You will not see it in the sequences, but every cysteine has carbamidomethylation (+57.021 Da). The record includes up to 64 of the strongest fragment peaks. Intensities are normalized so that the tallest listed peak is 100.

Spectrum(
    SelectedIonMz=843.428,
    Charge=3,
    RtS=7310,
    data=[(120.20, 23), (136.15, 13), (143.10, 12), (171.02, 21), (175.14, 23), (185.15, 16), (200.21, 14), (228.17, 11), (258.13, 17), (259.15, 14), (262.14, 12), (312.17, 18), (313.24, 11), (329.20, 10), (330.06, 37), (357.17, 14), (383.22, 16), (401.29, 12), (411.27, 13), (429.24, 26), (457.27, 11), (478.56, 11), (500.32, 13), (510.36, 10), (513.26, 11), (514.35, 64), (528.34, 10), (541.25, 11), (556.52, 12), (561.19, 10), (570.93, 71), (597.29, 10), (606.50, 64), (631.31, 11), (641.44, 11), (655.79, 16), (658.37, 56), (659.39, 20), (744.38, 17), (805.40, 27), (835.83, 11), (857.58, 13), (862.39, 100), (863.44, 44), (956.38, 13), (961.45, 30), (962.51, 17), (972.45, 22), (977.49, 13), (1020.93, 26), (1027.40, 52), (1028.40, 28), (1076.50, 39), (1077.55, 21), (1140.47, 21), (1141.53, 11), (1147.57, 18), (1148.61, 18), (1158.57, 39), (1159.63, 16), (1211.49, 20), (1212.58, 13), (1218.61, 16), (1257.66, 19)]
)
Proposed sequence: SGIAHTMEEALAVAADVGFPCIIR
Posterior probability: 0.99
Formula: C110H178N30O34S2 | Theoretical neutral mass: 2527.2563 Da | Intensity explained: 61% | Bond coverage: 16 of 23 | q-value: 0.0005 | Precursor neutral mass: 2527.262 Da | Order not fixed by the main ion series: S1-I3, H5-E9
Labelled peaks: y7 = 862.39, b11²⁺ = 570.93, b10²⁺ = 514.35, b12²⁺ = 606.50, y5 = 658.37, b10 = 1027.40, y7 13C = 863.44, y9 = 1076.50, y8 = 961.45, b10 13C = 1028.40, y6 = 805.40, y1 = 175.14, y18-H2O²⁺ = 972.45, b11 = 1140.47, y9 13C = 1077.55, b12 = 1211.49, y10 = 1147.57, b3 = 258.13, y8 13C = 962.51, y3-H2O = 383.22, y11 = 1218.61, b13²⁺ = 655.79, b9 = 956.38, b12 13C = 1212.58, y3 = 401.29, b11 13C = 1141.53, b12-H2O²⁺ = 597.29, y4 = 561.19, b4 = 329.20

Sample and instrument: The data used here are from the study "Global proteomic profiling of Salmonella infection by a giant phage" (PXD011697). Derived from Salmonella phage SPN3US. The sample: material: cells; medium: M9CA medium with glucose. Digestion protease: trypsin. Acquisition instrument: Orbitrap Fusion Lumos. Fragment m/z values are accurate only to about 0.5.